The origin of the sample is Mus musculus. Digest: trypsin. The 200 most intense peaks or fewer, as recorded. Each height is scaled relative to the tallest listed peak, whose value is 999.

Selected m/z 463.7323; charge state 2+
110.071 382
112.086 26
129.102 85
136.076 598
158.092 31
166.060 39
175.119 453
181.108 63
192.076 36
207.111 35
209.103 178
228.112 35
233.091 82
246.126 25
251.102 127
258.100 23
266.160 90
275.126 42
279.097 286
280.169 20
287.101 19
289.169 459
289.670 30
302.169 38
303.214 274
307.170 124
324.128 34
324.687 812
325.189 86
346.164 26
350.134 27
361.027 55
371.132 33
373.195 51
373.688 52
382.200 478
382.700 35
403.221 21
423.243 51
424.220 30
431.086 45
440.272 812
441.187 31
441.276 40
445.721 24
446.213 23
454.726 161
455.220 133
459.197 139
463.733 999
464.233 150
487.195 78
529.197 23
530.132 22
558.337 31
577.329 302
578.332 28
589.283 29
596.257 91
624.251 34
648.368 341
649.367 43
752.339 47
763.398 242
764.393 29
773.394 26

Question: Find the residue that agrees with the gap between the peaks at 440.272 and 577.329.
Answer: The gap is 137.057, which matches histidine (H), residue mass 137.059.

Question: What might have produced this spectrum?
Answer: YDAHHKR - very strong

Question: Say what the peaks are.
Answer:
ion	m/z
immonium H	110.07
immonium R-NH3	112.09
immonium Y	136.08
y1-NH3	158.09
y1	175.12
int(AH-CO)	181.11
int(AH)	209.10
a2	251.10
int(HK)	266.16
int(HH)	275.13
b2	279.10
y4++	289.17
y4++ iso1	289.67
y2	303.21
int(DAH)	324.13
y5++	324.69
y5++ iso1	325.19
int(AHH)	346.16
b3	350.13
y6-H2O++	373.20
y6-NH3++	373.69
y6++	382.20
y6++ iso1	382.70
int(HHK)	403.22
y3-NH3	423.24
y3	440.27
y3 iso1	441.28
precursor-H2O++	454.73
precursor-NH3++	455.22
a4	459.20
precursor++	463.73
precursor++ iso1	464.23
b4	487.20
y4	577.33
y4 iso1	578.33
a5	596.26
b5	624.25
y5	648.37
y5 iso1	649.37
b6	752.34
y6	763.40

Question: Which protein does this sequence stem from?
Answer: Sucrase-isomaltase, intestinal (Sis, F8VQM5), residues 1026 to 1032.

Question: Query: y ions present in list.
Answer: y1, y2, y3, y4, y5 and y6.

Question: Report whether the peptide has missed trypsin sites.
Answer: 1 missed: after K6.

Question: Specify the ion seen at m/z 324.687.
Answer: What appears at m/z 324.687 is y5++, namely the last 5 residues (AHHKR), charge 2+.